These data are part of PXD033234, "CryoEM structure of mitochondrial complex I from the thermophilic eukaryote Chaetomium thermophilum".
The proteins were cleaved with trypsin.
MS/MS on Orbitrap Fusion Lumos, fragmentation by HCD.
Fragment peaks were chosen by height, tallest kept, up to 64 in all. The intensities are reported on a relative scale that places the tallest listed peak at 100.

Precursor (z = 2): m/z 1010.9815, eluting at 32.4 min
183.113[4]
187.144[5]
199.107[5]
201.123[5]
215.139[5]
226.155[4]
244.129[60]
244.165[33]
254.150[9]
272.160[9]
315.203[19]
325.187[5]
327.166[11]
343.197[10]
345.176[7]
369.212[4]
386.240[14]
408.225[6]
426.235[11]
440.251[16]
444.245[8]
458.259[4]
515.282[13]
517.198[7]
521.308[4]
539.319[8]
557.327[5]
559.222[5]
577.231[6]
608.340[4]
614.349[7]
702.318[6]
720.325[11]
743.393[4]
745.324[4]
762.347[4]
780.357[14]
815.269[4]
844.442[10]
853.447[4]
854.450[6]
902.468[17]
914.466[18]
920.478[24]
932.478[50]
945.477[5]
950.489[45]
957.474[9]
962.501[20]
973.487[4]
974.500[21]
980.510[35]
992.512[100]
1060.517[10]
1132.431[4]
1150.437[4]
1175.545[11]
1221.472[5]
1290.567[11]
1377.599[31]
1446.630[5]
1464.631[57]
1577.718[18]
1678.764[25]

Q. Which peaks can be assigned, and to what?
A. 244.165 -> y2, 315.203 -> y3, 386.240 -> y4, 515.282 -> y5, 614.349 -> y6, 743.393 -> y7, 844.442 -> y8, 973.487 -> y9, 1060.517 -> y10, 1175.545 -> y11, 1290.567 -> y12, 1377.599 -> y13, 1464.631 -> y14, 1577.718 -> y15, 1678.764 -> y16, 244.129 -> b3, 343.197 -> b4, 444.245 -> b5, 557.327 -> b6, 226.155 -> y2-H2O, 369.212 -> y4-NH3, 1446.630 -> y14-H2O, 780.357 -> y15-H2O++, 325.187 -> b4-H2O, 426.235 -> b5-H2O, 539.319 -> b6-H2O, 183.113 -> int VT-H2O, 187.144 -> int TL-CO, 201.123 -> int VT, 215.139 -> int TL, 254.150 -> int AVT-H2O, 272.160 -> int AVT

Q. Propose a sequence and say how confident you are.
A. TAAVTLSSDDSETEVEAAPK
Match probability: 99%
Close rivals: none

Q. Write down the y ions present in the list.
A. y2, y3, y4, y5, y6, y7, y8, y9, y10, y11, y12, y13, y14, y15 and y16.

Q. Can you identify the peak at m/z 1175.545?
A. The peak at m/z 1175.545 belongs to y11, i.e. the last 11 residues (DSETEVEAAPK), charge 1+.